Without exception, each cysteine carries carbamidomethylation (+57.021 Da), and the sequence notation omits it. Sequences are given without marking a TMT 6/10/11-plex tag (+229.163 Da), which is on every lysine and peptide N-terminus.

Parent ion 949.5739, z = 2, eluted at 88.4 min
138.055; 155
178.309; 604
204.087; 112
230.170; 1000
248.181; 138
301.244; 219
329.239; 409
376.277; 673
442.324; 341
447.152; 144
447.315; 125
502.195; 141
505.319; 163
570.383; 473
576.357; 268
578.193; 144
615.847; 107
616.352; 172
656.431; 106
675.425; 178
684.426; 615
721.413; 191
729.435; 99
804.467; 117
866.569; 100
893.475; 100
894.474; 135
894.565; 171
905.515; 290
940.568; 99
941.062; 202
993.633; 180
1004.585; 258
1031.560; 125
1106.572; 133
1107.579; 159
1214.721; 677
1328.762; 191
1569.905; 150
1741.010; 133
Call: VLQNPIVTEVAEK (almost certain)
Modified residues: only the fixed ones | Elemental formula: C80[13C]8H150N18[15N]2O25 | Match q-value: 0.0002 | Measured neutral mass: 1897.133 Da | Residues whose order the peaks leave open: P5-I6
Peak labels: cleaved tag (230.170) | y9 (1214.721) | y1 (376.277) | b4 (684.426) | b3 (570.383) | b1 (329.239) | b2 (442.324) | y6 (905.515) | y3 (576.357) | y7 (1004.585) | a1 (301.244) | prec-17^2+ (941.062) | y10 (1328.762) | b7 (993.633) | y4 (675.425) | b6 (894.565) | y2 (505.319) | y12 (1569.905) | y5 (804.467) | a4 (656.431) | a6 (866.569) | prec-18^2+ (940.568)

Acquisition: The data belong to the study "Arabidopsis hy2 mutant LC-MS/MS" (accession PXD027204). Species: Arabidopsis thaliana. Cleavage enzyme: trypsin. Instrument: Orbitrap Fusion Lumos; fragmentation: HCD.